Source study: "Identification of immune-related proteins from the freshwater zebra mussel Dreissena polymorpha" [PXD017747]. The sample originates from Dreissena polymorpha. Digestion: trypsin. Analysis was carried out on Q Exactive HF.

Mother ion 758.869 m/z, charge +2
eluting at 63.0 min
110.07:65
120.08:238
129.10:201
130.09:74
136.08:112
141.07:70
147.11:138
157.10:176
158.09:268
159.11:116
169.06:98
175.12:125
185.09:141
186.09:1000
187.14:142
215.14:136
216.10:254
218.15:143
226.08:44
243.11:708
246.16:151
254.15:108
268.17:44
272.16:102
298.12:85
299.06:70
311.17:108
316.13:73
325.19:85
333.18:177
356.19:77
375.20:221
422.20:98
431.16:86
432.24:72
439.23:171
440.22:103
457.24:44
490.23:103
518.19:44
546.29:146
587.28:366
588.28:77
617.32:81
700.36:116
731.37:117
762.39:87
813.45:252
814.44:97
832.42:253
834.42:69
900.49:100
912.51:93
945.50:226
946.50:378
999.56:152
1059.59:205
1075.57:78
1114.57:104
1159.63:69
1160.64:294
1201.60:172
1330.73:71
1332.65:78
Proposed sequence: SPMSDSVLLPN(+0.98)EAR (confidence 99%)
Monoisotopic mass: 1515.7239 Da
Share of listed intensity explained: 28%
Observed mass: 1515.723 Da
Assigned peaks: 157.10 = a2, 158.09 = y1-NH3, 175.12 = y1, 185.09 = b2, 246.16 = y2, 298.12 = b3-H2O, 316.13 = b3, 375.20 = y3, 431.16 = internal PMSD, 490.23 = y4, 518.19 = b5, 587.28 = y5, 700.36 = y6, 813.45 = y7, 912.51 = y8, 999.56 = y9, 1114.57 = y10, 1201.60 = y11, 1332.65 = y12